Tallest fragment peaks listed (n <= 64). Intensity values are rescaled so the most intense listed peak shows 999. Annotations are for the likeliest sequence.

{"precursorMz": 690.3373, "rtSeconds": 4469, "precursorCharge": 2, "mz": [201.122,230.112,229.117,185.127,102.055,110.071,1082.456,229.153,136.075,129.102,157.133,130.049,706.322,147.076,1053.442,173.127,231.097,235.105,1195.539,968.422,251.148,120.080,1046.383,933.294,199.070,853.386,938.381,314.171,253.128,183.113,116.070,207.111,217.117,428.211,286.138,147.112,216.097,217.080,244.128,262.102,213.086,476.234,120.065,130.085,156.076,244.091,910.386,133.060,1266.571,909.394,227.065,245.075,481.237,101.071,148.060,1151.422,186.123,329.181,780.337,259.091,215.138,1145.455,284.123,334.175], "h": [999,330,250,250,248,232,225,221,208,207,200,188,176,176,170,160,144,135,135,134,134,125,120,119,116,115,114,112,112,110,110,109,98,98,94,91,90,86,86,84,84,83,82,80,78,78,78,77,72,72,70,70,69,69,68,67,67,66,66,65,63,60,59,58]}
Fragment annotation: 102.055 (immonium E), 120.080 (immonium F), 129.102 (y_1-H2O), 130.085 (y_1-NH3), 147.112 (y_1), 157.133 (a_2), 185.127 (b_2), 476.234 (y_4), 706.322 (y_6), 853.386 (y_7), 968.422 (y_8), 1082.456 (y_9), 1195.539 (y_10), 1266.571 (y_11)
Top hit: IALNDFTEAEEK
Estimated probability: 99%
Formula: C60H94N14O23; Theoretical neutral mass: 1378.6616 Da; Bond coverage: 8 of 11; Observed mass: 1378.660 Da; Residues the ladder does not order: T7-E8, A9-E11

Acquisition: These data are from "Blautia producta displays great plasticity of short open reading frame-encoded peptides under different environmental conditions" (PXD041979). Sample from Blautia producta ATCC 27340 = DSM 2950. These conditions combined YCFA or BHI medium, different pH values and supplements (yeast extract, short-chain fatty acids or LPS). Full proteomes and low-molecular-weight fractions (after acidic or basic depletion of large proteins) were analysed by bottom-up proteomics, and two conditions were also analysed by top-down proteomics. Sample conditions: strain: DSM 2950; genome: CP039126; material: cells; time: exponential phase; medium: YCFA; extract: low-molecular-weight fraction, basic depletion (ACN/TEAB). Enzyme: trypsin. Precursors were fragmented using HCD.